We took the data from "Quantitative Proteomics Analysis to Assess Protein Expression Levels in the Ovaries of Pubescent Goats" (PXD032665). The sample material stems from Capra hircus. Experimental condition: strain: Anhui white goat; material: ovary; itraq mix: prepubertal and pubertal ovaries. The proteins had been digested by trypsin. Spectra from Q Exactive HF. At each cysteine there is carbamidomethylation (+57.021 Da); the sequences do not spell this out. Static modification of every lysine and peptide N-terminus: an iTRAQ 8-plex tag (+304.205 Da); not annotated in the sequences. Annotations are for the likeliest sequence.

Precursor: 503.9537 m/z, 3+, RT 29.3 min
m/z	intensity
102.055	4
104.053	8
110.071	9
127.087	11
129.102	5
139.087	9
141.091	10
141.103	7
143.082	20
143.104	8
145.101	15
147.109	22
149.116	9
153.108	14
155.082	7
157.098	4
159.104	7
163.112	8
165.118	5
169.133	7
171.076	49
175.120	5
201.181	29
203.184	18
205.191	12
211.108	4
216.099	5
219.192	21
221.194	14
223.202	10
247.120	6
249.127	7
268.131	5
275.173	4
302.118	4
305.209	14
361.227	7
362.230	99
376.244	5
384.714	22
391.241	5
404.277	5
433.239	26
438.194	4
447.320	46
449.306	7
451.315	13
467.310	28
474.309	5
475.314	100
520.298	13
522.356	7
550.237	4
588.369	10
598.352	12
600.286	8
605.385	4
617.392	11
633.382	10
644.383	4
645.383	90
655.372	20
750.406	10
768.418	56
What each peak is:
ion	m/z
b2	475.314
b1	362.230
b4	645.383
y4	768.418
internal P(+15.99)G	171.076
a2	447.320
y5^2	433.239
y4^2	384.714
y3	655.372
internal P(+15.99)G-CO	143.082
intact tag	305.209
y1	451.315
y2	598.352
internal GP-CO	127.087
a4	617.392
y4-H2O	750.406
b3	588.369
M immonium	104.053
internal GP	155.082
internal P(+15.99)GPP(+15.99)G	438.194
internal PP(+15.99)	211.108
Top hit: GLP(+15.99)GPP(+15.99)GM(+15.99)K (confidence 0.90)
Monoisotopic mass: 1508.8482 Da | Matched intensity: 61% | Bonds covered: 8 of 8 | Measured neutral mass: 1508.839 Da